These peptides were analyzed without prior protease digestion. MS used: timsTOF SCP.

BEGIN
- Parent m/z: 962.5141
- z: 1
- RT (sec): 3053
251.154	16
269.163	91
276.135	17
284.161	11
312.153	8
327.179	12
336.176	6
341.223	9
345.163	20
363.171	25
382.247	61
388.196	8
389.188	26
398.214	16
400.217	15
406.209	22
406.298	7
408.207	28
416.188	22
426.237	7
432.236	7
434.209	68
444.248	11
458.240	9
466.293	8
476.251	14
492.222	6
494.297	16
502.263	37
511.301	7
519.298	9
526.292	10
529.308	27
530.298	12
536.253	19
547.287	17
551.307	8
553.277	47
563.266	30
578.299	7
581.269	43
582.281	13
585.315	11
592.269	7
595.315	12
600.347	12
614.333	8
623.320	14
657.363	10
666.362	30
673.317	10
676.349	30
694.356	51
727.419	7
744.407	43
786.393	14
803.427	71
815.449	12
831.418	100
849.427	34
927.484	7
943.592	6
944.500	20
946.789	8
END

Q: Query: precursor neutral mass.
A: 961.507 Da = 1 × (m/z − 1.00728).

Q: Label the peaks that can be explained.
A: y2-H2O at 251.154; y2 at 269.163; internal-GAF at 276.135; b4-H2O at 345.163; b4 at 363.171; y3 at 382.247; internal-FLH at 398.214; a5 at 406.209; b5-H2O at 416.188; b5 at 434.209; y4-H2O at 511.301; y4 at 529.308; a6 at 553.277; b6-H2O at 563.266; b6 at 581.269; b6 M+1 at 582.281; y5 at 600.347; y6 at 657.363; a7 at 666.362; b7-H2O at 676.349; b7 at 694.356; y7 at 744.407; a8 at 803.427; y8 at 815.449; b8 at 831.418; parent-H2O at 944.500

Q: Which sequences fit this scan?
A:
#1 FASGAFLHI 0.99

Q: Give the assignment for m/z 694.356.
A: For m/z 694.356, the assignment is b7: the first 7 residues (FASGAFL), charge 1+.

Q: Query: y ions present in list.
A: y2, y3, y4, y5, y6, y7 and y8.

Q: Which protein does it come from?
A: Programmed cell death 6-interacting protein (PDCD6IP, Q8WUM4), residues 155 to 163.

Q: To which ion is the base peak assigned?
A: m/z 831.418 corresponds to b8, i.e. the first 8 residues (FASGAFLH), charge 1+.